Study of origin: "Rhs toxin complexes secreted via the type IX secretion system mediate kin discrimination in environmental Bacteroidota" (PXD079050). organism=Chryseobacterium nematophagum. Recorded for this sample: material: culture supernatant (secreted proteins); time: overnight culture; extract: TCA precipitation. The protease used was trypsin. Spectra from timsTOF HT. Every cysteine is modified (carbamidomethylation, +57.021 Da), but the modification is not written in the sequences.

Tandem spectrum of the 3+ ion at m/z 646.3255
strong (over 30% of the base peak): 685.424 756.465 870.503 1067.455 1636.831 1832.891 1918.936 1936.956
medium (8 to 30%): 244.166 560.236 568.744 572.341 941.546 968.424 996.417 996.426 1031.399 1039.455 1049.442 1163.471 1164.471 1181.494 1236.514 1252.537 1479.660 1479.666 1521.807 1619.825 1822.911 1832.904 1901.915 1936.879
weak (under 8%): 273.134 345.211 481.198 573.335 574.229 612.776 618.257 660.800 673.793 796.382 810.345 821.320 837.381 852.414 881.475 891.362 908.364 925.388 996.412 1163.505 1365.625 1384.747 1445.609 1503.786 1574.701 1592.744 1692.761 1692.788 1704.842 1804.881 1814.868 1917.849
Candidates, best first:
  NWDHKEDAANALNLTPK (99%)
Mods: none
Calculated mass: 1935.9439 Da
Bonds covered: 14 of 16
Marked peaks: 244.166 y2, 273.134 a2, 345.211 y3, 572.341 y5, 618.257 b11-NH3++, 685.424 y6, 756.465 y7, 810.345 b6, 870.503 y8, 908.364 b7-NH3, 925.388 b7, 941.546 y9, 968.424 a8, 996.417 b8, 1039.455 a9, 1049.442 b9-H2O, 1067.455 b9, 1164.471 b10-NH3, 1181.494 b10, 1252.537 b11, 1365.625 b12, 1384.747 y13, 1479.660 b13, 1503.786 y14-H2O, 1521.807 y14, 1592.744 b14, 1619.825 y15-NH3, 1636.831 y15, 1804.881 y16-H2O, 1822.911 y16, 1936.956 prec